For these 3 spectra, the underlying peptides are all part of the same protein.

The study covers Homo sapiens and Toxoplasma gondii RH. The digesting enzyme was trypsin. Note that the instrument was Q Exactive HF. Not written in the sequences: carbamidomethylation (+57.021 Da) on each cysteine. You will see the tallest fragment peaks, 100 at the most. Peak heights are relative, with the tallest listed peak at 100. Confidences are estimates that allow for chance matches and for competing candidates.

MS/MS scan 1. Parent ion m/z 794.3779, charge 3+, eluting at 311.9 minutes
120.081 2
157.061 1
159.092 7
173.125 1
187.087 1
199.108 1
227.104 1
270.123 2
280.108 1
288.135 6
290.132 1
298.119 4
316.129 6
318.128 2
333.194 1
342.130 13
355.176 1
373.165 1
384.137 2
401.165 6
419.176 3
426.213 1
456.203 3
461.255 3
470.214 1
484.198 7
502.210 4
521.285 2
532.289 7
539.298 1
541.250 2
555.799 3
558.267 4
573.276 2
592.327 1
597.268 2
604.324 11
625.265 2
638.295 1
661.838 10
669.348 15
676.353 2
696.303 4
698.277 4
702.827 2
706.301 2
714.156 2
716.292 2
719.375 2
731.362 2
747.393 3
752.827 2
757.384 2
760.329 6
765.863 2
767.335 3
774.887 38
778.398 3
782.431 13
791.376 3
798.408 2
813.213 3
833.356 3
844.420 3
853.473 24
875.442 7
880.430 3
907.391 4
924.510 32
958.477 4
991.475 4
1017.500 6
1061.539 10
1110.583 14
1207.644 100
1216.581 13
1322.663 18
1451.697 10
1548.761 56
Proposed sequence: EWWMTVPEDPWAALHAGAWK (confidence 99%)
Peaks accounted for: 159.092: W immonium, 199.108: internal PE-CO, 227.104: internal PE, 288.135: a2, 290.132: internal WM-CO, 298.119: b2-H2O, 316.129: b2, 318.128: internal WM, 333.194: y2, 342.130: internal PED, 355.176: internal PWA, 373.165: internal WW, 401.165: internal WMT-H2O, 419.176: internal WMT, 426.213: internal PWAA, 461.255: y4, 484.198: b3-H2O, 502.210: b3, 532.289: y5, 539.298: internal PWAAL, 555.799: y10^2, 604.324: y11^2, 625.265: internal PEDPW, 661.838: y12^2, 669.348: y6, 696.303: internal PEDPWA, 716.292: b5-H2O, 774.887: y14^2, 782.431: y7, 833.356: b6, 853.473: y8, 924.510: y9, 1110.583: y10, 1207.644: y11, 1322.663: y12, 1451.697: y13, 1548.761: y14

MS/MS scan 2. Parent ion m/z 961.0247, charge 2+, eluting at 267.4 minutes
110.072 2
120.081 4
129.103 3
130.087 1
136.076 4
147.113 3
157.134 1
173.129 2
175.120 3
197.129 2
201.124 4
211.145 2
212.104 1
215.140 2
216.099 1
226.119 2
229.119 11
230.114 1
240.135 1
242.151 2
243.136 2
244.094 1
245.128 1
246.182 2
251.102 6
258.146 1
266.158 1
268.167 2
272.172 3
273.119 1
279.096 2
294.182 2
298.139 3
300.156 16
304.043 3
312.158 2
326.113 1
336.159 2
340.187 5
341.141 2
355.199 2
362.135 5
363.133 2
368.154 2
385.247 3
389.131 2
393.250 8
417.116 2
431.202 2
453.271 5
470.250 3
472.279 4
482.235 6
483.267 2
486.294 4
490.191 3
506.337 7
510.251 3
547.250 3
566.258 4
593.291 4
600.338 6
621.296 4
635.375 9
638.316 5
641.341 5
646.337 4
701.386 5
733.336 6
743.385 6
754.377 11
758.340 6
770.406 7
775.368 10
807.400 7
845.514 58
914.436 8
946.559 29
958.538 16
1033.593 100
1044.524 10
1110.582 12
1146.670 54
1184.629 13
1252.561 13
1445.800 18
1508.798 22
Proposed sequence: VEALTNM(+15.99)ISTPIELFVK (confidence 99%)
Peaks accounted for: 120.081: F immonium, 129.103: y1-H2O, 130.087: y1-NH3, 147.113: y1, 197.129: internal LT-H2O, 201.124: a2, 211.145: internal PI, 215.140: internal LT, 216.099: internal TN, 229.119: b2, 243.136: internal IE, 246.182: y2, 300.156: b3, 340.187: internal PIE, 363.133: internal TNM(+15.99), 393.250: y3, 453.271: internal PIEL, 506.337: y4, 600.338: internal PIELF, 635.375: y5, 758.340: b7-NH3, 775.368: b7, 845.514: y7, 946.559: y8, 1033.593: y9, 1146.670: y10, 1508.798: y13

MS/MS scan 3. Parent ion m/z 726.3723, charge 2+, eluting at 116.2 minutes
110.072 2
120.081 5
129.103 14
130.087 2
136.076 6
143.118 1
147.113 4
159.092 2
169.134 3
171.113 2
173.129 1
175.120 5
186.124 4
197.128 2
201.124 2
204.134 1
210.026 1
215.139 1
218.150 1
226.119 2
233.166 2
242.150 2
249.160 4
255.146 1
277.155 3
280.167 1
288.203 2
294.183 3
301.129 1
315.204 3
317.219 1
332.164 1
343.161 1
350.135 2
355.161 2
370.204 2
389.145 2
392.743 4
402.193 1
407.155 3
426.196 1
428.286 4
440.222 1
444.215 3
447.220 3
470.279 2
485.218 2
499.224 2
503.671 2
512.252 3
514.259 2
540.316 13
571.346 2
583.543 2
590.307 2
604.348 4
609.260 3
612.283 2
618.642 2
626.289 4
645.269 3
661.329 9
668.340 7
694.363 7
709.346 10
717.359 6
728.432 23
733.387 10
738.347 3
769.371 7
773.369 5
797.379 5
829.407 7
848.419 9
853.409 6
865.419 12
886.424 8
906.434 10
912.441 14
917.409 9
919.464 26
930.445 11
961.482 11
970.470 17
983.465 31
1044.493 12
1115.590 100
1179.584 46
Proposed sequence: SGKPVWENM(+15.99)LFK (confidence 99%)
Peaks accounted for: 120.081: F immonium, 129.103: y1-H2O, 130.087: y1-NH3, 147.113: y1, 159.092: W immonium, 255.146: b3-H2O, 277.155: y2-NH3, 294.183: y2, 370.204: b4, 512.252: internal PVWE, 590.307: y9^2, 604.348: y5-CH4SO, 626.289: internal PVWEN, 668.340: y5, 717.359: p-H2O^2, 733.387: y6-CH4SO, 797.379: y6, 919.464: y7-CH4SO, 983.465: y7, 1115.590: y9-CH4SO, 1179.584: y9

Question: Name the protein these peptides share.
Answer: Dense-granule antigen DG32 (BN1205_052910, B9PYT2, Toxoplasma gondii).

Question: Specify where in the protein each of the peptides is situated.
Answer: VEALTNMISTPIELFVK (119-135), SGKPVWENMLFK (145-156), EWWMTVPEDPWAALHAGAWK (205-224).

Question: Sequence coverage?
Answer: Out of 300 residues, 49; that is 16%.